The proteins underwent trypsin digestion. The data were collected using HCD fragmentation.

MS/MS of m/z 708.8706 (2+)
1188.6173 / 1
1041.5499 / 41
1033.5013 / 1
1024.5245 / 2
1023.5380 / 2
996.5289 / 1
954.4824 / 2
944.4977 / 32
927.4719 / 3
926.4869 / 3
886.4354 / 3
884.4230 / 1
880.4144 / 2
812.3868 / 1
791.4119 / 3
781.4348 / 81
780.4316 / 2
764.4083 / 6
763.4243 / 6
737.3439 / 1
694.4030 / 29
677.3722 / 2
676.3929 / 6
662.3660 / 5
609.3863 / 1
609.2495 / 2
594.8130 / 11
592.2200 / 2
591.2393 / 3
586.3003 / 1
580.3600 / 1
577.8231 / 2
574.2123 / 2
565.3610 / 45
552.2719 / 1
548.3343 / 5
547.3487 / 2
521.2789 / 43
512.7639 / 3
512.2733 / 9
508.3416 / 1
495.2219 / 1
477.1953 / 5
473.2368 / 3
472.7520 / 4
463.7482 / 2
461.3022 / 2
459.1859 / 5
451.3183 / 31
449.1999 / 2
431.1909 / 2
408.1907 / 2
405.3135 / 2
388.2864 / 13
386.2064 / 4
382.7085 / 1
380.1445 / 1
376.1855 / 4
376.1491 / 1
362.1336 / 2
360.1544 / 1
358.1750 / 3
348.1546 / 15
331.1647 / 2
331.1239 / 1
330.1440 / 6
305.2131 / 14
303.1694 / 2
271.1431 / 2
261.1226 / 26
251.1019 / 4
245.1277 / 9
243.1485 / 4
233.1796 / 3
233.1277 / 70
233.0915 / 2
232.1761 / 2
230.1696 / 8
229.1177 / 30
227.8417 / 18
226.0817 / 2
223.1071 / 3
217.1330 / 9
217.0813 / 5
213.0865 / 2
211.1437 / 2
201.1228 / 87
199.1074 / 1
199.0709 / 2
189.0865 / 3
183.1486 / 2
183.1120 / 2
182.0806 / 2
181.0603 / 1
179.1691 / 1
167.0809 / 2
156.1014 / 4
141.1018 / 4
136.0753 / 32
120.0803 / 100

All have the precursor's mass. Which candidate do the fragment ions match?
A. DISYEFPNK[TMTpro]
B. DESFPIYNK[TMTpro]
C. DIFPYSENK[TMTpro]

Candidate C. Compare the matched b and y ions: 5 for A, 2 for B and 13 for C.

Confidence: 99%
Fragment ions: 120.0803 is immonium F, 136.0753 is immonium Y, 189.0865 is int. SE-CO, 199.0709 is int. SE-H2O, 201.1228 is a2, 217.0813 is int. SE, 217.1330 is int. FP-CO, 223.1071 is int. YS-CO, 229.1177 is b2, 233.0915 is int. YS-H2O, 233.1277 is int. PY-CO, 245.1277 is int. FP, 251.1019 is int. YS, 261.1226 is int. PY, 305.2131 is intact tag, 330.1440 is int. PYS-H2O, 331.1239 is int. SEN, 348.1546 is int. PYS, 358.1750 is b3-H2O, 362.1336 is int. YSE-H2O, 376.1855 is b3, 380.1445 is int. YSE, 382.7085 is y4-NH3 2+, 408.1907 is int. FPY, 451.3183 is y1, 463.7482 is y5-H2O 2+, 472.7520 is y5 2+, 473.2368 is b4, 477.1953 is int. PYSE, 495.2219 is int. FPYS, 512.2733 is y6-H2O 2+, 512.7639 is y6-NH3 2+, 521.2789 is y6 2+, 547.3487 is y2-H2O, 548.3343 is y2-NH3, 565.3610 is y2, 586.3003 is y7-NH3 2+, 591.2393 is int. PYSEN, 594.8130 is y7 2+, 676.3929 is y3-H2O, 677.3722 is y3-NH3, 694.4030 is y3, 763.4243 is y4-H2O, 764.4083 is y4-NH3, 781.4348 is y4, 926.4869 is y5-H2O, 927.4719 is y5-NH3, 944.4977 is y5, 1023.5380 is y6-H2O, 1024.5245 is y6-NH3, 1041.5499 is y6, 1188.6173 is y7